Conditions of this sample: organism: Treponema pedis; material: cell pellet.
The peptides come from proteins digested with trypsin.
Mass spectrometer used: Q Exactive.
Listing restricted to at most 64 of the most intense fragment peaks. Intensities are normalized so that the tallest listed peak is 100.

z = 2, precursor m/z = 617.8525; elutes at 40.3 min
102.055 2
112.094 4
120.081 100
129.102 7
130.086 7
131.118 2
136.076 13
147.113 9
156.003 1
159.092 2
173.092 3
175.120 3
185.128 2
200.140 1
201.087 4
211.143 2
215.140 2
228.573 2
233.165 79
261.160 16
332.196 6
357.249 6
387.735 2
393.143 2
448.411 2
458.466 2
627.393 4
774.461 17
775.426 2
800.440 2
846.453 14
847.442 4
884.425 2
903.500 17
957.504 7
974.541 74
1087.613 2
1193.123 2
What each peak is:
102.06,Imm-E
120.08,Imm-F
129.10,y1-H2O+
130.09,y1-NH3+
147.11,y1+
173.09,int(AE-CO)
185.13,int(IA)
201.09,int(AE)
211.14,int(PL)
233.17,a2+
261.16,b2+
332.20,b3+
357.25,y3+
387.74,y6++
627.39,y5+
774.46,y6+
903.50,y7+
974.54,y8+
Interpretation: FIAEFNRPLK
P(correct): 0.99
PTMs: none
Formula: C59H91N15O14
Monoisotopic mass: 1233.6870 Da
Explained intensity: 84%
Backbone bonds with an ion: 6 of 9
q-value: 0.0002
Neutral mass: 1233.690 Da